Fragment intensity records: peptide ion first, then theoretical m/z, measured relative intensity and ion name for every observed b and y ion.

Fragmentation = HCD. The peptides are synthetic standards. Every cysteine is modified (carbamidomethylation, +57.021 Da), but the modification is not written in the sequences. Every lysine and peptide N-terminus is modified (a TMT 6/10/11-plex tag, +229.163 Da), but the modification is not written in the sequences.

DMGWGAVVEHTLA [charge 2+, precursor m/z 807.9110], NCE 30
(304.187 20) [y3]
(345.197 90) [b1]
(441.246 190) [y4]
(476.238 40) [b2]
(533.259 30) [b3]
(570.288 60) [y5]
(656.321 649) [b10(2+)]
(669.357 30) [y6]
(706.845 999) [b11(2+)]
(719.338 80) [b4]
(763.387 240) [b12(2+)]
(768.425 20) [y7]
(776.360 60) [b5]
(847.397 290) [b6]
(896.484 10) [y9]
(946.465 350) [b7]
(1045.534 290) [b8]
(1174.576 509) [b9]
(1311.635 20) [b10]

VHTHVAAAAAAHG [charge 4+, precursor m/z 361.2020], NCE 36
(213.098 999) [y2]
(213.608 50) [y5(2+)]
(284.135 250) [y3]
(329.239 200) [b1]
(352.706 889) [b4(2+)]
(355.172 340) [y4]
(402.240 330) [b5(2+)]
(426.210 230) [y5]
(437.758 390) [b6(2+)]
(466.298 300) [b2]
(473.277 130) [b7(2+)]
(497.247 50) [y6]
(567.345 370) [b3]
(704.404 90) [b4]

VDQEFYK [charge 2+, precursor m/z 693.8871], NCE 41
(329.239 320) [b1]
(376.276 460) [y1]
(444.266 999) [b2]
(539.339 370) [y2]
(572.324 310) [b3]
(686.407 280) [y3]
(701.367 529) [b4]
(815.450 100) [y4]
(848.435 230) [b5]
(943.509 120) [y5]
(1011.498 70) [b6]
(1058.536 110) [y6]

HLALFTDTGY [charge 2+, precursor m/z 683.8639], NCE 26
(182.081 380) [y1]
(239.103 220) [y2]
(340.150 280) [y3]
(367.229 160) [b1]
(406.255 140) [b5(2+)]
(456.779 240) [b6(2+)]
(480.313 150) [b2]
(514.292 999) [b7(2+)]
(551.350 450) [b3]
(556.225 90) [y5]
(564.816 649) [b8(2+)]
(593.327 779) [b9(2+)]
(664.434 949) [b4]
(703.293 100) [y6]
(811.503 899) [b5]
(912.550 360) [b6]
(1027.577 779) [b7]
(1128.625 100) [b8]
(1185.646 260) [b9]

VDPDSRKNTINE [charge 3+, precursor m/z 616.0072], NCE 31
(148.060 60) [y1]
(262.103 100) [y2]
(444.266 400) [b2]
(450.243 20) [b6(2+)]
(552.322 20) [y7(2+)]
(595.838 999) [y8(2+)]
(628.872 20) [b7(2+)]
(656.345 370) [b4]
(685.893 40) [b8(2+)]
(701.878 490) [y10(2+)]
(736.417 70) [b9(2+)]
(792.959 70) [b10(2+)]
(849.981 30) [b11(2+)]

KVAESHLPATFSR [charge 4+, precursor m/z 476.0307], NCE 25
(175.119 10) [y1]
(339.682 689) [y6(2+)]
(370.894 470) [b6(3+)]
(396.224 50) [y7(2+)]
(408.589 220) [b7(3+)]
(409.219 10) [y3]
(440.940 20) [b8(3+)]
(443.792 80) [b4(2+)]
(464.619 20) [b9(3+)]
(487.308 180) [b5(2+)]
(508.270 20) [y9(2+)]
(510.267 110) [y4]
(555.837 999) [b6(2+)]
(581.304 100) [y5]
(612.379 410) [b7(2+)]
(678.357 759) [y6]
(791.441 20) [y7]
(973.608 20) [b5]

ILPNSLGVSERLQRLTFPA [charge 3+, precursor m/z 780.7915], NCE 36
(187.108 999) [y2]
(334.176 130) [y3]
(343.254 769) [b1]
(456.338 679) [b2]
(551.330 220) [y9(2+)]
(615.851 30) [y10(2+)]
(659.367 20) [y11(2+)]
(667.434 100) [b4]
(698.411 130) [b11(2+)]
(704.409 60) [y6]
(708.902 20) [y12(2+)]
(754.466 240) [b5]
(754.954 30) [b12(2+)]
(793.954 40) [y14(2+)]
(818.983 70) [b13(2+)]
(832.468 60) [y7]
(837.470 50) [y15(2+)]
(867.550 60) [b6]
(894.492 30) [y16(2+)]
(924.572 160) [b7]
(943.018 709) [y17(2+)]
(945.552 160) [y8]
(999.560 450) [y18(2+)]
(1023.640 50) [b8]
(1239.715 40) [b10]